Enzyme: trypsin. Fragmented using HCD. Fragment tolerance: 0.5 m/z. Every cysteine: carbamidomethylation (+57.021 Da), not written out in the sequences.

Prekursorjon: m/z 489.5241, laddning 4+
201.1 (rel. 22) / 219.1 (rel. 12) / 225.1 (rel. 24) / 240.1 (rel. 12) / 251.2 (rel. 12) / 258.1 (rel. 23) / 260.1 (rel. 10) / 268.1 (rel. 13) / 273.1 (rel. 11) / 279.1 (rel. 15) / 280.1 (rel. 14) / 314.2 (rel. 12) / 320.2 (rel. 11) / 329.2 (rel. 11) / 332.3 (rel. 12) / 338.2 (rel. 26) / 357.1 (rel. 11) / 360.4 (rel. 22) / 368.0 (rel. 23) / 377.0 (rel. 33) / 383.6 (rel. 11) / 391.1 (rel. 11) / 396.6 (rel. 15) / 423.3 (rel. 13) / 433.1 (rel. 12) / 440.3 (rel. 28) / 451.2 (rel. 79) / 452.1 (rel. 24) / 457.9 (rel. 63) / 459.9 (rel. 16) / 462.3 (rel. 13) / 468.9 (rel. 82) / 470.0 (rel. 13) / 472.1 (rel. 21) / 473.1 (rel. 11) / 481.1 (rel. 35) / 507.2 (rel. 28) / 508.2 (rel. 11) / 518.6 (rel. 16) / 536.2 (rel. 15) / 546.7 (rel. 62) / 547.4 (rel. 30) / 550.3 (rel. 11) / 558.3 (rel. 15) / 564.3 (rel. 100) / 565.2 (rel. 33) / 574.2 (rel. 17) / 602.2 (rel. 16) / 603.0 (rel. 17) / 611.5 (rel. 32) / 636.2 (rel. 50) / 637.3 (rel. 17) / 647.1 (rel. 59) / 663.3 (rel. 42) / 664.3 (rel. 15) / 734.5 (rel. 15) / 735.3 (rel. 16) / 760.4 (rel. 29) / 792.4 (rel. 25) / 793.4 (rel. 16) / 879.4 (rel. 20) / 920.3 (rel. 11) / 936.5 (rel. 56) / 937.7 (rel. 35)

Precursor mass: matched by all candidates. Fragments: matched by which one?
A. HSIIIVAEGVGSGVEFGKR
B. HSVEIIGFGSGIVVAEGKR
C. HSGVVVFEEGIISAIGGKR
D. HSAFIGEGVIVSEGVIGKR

HSIIIVAEGVGSGVEFGKR, candidate A. Counting the matched b and y ions gives 23 for A, 3 for B, 9 for C and 6 for D.

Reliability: secure
What each peak is: 507.2 y4; 636.2 y5 +E; 735.3 y6 +V; 792.4 y7 +G; 396.6 y7++; 879.4 y8 +S; 440.3 y8++; 936.5 y9 +G; 468.9 y9++; 546.7 y11++ +GV; 611.5 y12++ +E; 647.1 y13++ +A; 338.2 b3 +HSI; 451.2 b4 +I; 564.3 b5 +I; 663.3 b6 +V; 332.3 b6++; 452.1 b4 iso1; 508.2 y4 iso1; 565.2 b5 iso1; 637.3 y5 iso1; 664.3 b6 iso1; 793.4 y7 iso1